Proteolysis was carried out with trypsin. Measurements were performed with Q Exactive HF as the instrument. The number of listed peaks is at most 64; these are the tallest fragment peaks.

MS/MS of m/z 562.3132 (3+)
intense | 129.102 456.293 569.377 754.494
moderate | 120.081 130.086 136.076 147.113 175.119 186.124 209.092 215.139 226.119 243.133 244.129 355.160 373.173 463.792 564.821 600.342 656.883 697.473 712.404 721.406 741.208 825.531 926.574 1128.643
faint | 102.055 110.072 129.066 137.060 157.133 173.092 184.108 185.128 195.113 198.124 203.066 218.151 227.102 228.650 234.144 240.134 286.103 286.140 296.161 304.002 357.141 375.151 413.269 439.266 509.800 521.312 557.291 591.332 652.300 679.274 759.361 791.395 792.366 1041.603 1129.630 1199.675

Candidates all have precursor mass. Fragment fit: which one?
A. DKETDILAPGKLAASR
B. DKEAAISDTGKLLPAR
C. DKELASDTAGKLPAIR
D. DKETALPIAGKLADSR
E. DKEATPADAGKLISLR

C
How many b and y ions match? 6 for A, 10 for B, 21 for C, 6 for D and 5 for E.

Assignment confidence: 0.99
Annotated peaks: immonium E = 102.055; internal-AG = 129.066; internal-LA-28 = 157.133; internal-TA = 173.092; y1 = 175.119; internal-LA = 185.128; internal-GK = 186.124; internal-SD = 203.066; internal-EL-28 = 215.139; b2-18 = 226.119; b2-17 = 227.102; y4^2+ = 228.650; internal-EL = 243.133; b2 = 244.129; b3-18 = 355.160; b3 = 373.173; internal-ASDT = 375.151; y8^2+ = 413.269; y4-17 = 439.266; y4 = 456.293; y9^2+ = 463.792; y10^2+ = 521.312; b5 = 557.291; y11^2+ = 564.821; y5 = 569.377; y12-18^2+ = 591.332; y12^2+ = 600.342; y13^2+ = 656.883; y6 = 697.473; y14-18^2+ = 712.404; y14^2+ = 721.406; y7 = 754.494; y8 = 825.531; y9 = 926.574; y10 = 1041.603; y11 = 1128.643; y12 = 1199.675